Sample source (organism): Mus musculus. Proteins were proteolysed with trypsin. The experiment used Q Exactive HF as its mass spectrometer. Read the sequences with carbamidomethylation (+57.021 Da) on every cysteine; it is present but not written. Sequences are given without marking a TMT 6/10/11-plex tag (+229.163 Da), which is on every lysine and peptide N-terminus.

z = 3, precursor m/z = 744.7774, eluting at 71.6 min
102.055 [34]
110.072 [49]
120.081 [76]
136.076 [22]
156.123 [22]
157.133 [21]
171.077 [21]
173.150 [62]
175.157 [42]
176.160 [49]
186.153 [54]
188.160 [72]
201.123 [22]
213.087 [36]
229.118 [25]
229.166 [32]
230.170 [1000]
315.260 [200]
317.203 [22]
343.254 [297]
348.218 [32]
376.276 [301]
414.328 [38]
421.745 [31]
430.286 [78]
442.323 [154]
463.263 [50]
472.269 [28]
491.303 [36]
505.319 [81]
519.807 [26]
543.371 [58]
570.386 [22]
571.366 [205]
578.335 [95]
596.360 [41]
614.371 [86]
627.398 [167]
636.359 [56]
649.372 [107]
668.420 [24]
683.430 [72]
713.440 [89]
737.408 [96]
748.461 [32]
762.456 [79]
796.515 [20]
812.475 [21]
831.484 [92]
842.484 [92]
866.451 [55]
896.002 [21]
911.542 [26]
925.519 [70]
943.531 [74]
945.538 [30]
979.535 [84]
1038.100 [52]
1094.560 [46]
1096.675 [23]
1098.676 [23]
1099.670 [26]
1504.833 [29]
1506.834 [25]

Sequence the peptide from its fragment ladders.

The 3+ precursor at m/z 744.7774 corresponds to a neutral mass of 2231.310 Da.

y ladder, starting at 19.018 for water plus a proton, read from the C-terminus:
y1 376.276: +357.258 = K(+229.16)
y2 505.319: +129.043 = E
y3 636.359: +131.040 = M
y4 737.408: +101.049 = T
y5 866.451: +129.043 = E
y6 979.535: +113.084 = L/I
y7 1094.560: +115.025 = D
Subtracting the last y ion from MH+: 1137.76 = an unread stretch

b ions in order from the N-terminus, measured from a proton (1.007):
b1 343.254: +342.247 = L/I with the terminal +229.16
b2 442.323: +99.069 = V
b3 571.366: +129.043 = E
b4 668.420: +97.054 = P

Across the two ladders, b 668.420 to the complement of y 1094.560: 470.34 = a gap that may be K(+229.16) + L/I (this step gives no order)

From these steps alone: LVEP<gap 470.34>DLETMEK. Mass does not tell L from I, so L stands for either.

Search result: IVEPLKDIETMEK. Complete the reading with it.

LK[TMT6plex] accounts for the 470.34 gap (calc. 470.342).
Calculated mass 2231.306 Da; observed 2231.310 Da.

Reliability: confident
Fragment assignments: 102.055 imm(E), 201.123 internal VE-CO, 229.118 internal VE, 230.170 whole tag, 315.260 a1, 343.254 b1, 376.276 y1, 414.328 a2, 442.323 b2, 505.319 y2, 543.371 a3, 571.366 b3, 627.398 b7++, 636.359 y3, 668.420 b4, 683.430 internal PLKD, 737.408 y4, 748.461 b9++, 796.515 internal PLKDI, 831.484 y10++, 866.451 y5, 896.002 y11++, 945.538 y12++, 979.535 y6, 1094.560 y7